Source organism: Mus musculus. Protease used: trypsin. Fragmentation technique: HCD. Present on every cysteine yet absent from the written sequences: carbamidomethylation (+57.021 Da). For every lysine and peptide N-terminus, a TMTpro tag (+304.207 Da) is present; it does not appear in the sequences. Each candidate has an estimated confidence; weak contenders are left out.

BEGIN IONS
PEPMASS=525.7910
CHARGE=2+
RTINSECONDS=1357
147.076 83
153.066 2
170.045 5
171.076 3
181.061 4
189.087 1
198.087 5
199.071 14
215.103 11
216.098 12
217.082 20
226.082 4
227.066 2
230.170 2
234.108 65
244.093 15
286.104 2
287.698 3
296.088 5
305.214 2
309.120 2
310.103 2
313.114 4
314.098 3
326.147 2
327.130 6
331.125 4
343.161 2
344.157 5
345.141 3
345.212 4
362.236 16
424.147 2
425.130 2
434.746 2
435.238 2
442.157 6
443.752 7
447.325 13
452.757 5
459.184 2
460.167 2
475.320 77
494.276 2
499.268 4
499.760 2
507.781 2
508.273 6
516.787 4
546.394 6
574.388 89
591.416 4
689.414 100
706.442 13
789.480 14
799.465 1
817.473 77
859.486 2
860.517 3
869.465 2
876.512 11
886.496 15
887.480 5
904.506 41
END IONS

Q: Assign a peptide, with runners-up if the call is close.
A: {"GIVDQSQ": "99%"}

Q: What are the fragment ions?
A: y1 +Q (147.08), y2 +S (234.11), b1 +G (362.24), b2 +I (475.32), b3 +V (574.39), b4 +D (689.41), b5 +Q (817.47), b6 +S (904.51), y2-H2O (216.10), y2-NH3 (217.08), y3-H2O (344.16), y3-NH3 (345.14), y4-H2O (459.18), y4-NH3 (460.17), b5-H2O (799.47), b6-H2O (886.50), b6-NH3 (887.48), a2 (447.33), a3 (546.39), a5 (789.48), a6 (876.51), precursor-H2O^2 (516.79), VD internal (215.10), DQ internal (244.09), DQS-H2O internal (313.11), DQS internal (331.13), VDQ internal (343.16), cleaved tag (305.21)

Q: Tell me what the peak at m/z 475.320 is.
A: The peak at m/z 475.320 is assigned to b2, which represents the first 2 residues (GI), charge 1+.